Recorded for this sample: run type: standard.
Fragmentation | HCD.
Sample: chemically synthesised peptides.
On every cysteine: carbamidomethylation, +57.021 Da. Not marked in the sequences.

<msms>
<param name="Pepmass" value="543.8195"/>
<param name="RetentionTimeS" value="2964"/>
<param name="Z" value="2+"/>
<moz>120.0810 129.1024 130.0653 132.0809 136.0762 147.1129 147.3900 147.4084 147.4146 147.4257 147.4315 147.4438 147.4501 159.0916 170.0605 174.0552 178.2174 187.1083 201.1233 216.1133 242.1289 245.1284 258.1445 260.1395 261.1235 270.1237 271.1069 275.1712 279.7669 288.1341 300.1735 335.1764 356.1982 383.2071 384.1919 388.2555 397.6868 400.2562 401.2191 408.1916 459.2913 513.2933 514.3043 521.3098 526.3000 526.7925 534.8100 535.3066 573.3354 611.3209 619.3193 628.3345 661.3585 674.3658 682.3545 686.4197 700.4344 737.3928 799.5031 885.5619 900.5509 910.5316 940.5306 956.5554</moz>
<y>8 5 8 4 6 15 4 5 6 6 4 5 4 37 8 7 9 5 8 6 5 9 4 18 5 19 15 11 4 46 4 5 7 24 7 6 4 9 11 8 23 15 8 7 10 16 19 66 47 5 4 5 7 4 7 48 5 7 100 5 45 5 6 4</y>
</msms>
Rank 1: WTILNALQK 99%
Modifications: none | Calculated monoisotopic mass: 1085.6233 Da | Precursor error: +1.0 ppm | Residues the ladder does not order: none
Marked peaks: y1 (147.1129); y2 (275.1712); y3 (388.2555); y4 (459.2913); y5 (573.3354); y6 (686.4197); y7 (799.5031); y7++ (400.2562); y8 (900.5509); b2 (288.1341); b3 (401.2191); b4 (514.3043); b8 (940.5306); y1-H2O (129.1024); y2-NH3 (258.1445); b2-H2O (270.1237); b3-H2O (383.2071); b5-NH3 (611.3209); b6-NH3 (682.3545); a2 (260.1395); precursor-H2O++ (534.8100); precursor-NH3++ (535.3066); imm. W (159.0916)